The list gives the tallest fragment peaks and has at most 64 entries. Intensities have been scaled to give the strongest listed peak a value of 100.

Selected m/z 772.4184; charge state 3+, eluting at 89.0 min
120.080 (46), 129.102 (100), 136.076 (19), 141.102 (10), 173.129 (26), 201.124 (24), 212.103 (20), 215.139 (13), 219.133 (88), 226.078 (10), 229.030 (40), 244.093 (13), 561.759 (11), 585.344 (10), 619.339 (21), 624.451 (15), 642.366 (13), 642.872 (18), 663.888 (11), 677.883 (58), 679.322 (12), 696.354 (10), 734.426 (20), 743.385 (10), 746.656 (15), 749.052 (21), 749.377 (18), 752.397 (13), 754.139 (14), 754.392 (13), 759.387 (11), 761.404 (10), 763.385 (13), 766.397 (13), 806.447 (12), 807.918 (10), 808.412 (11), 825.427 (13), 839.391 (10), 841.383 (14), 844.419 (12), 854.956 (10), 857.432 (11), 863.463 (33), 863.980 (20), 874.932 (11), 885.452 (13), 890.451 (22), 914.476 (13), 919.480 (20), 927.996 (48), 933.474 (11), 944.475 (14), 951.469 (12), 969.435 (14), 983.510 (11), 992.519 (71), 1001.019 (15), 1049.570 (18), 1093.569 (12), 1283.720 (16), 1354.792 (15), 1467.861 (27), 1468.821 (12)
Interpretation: KIRLISLTDENALSGNEELTV
Assignment confidence: 0.99
Chemical formula: C99H171N27O36
Monoisotopic mass: 2314.2380 Da
Precursor error: -2.0 ppm
Explained intensity: 39%
Residues whose order the peaks leave open: K1-I5, S6-E10, S14-G15, T20-V21
Peak labels:
y2 219.133
b18++ 992.519
b12++ 677.883
b17++ 927.996
b16++ 863.463
b13 1467.861
y2-H2O 201.124
b17-NH3++ 919.480
b13++ 734.426
b11++ 13C 642.872
b11 1283.720
b5 624.451
prec-H2O+++ 766.397
b11++ 642.366
b15++ 806.447
b18-H2O++ 983.510
b16-NH3++ 854.956
b10++ 585.344

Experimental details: Sample organism: Homo sapiens. Sample conditions: material: frontal cortex; clinical group: Alzheimer's disease. Proteins were subjected to digestion with Lys-N. Recorded with HCD fragmentation (instrument: Orbitrap Eclipse).